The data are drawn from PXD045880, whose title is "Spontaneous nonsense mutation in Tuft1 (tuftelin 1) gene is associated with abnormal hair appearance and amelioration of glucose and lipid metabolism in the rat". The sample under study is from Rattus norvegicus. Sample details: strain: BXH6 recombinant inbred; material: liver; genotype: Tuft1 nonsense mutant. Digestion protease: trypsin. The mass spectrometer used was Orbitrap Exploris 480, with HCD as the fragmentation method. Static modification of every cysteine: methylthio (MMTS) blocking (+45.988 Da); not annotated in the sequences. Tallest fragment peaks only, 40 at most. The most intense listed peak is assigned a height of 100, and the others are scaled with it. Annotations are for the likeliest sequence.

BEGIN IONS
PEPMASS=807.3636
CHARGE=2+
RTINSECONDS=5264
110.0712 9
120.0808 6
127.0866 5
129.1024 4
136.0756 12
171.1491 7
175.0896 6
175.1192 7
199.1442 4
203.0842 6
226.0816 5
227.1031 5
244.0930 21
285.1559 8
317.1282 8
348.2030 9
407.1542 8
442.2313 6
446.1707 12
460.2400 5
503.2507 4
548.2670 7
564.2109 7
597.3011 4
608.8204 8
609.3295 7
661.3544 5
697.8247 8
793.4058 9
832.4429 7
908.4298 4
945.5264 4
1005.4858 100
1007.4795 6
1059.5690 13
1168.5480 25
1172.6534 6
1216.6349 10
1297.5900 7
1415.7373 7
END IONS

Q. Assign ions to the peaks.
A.
mz,ion
175.12,y1 +R
793.41,y7
908.43,y8 +D
1005.49,y9 +P
503.25,y9²⁺
1168.55,y10 +Y
1297.59,y11 +E
203.08,b2 +AM
317.13,b3 +N
446.17,b4 +E
175.09,a2
226.08,NE-H2O internal
244.09,NE internal
407.15,NEY internal
136.08,Imm-Y

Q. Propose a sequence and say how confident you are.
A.
1. AMNEYPDSCAVLVR [99%]

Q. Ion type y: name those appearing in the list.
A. y1, y7, y8, y9, y10 and y11.

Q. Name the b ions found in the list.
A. b2, b3 and b4.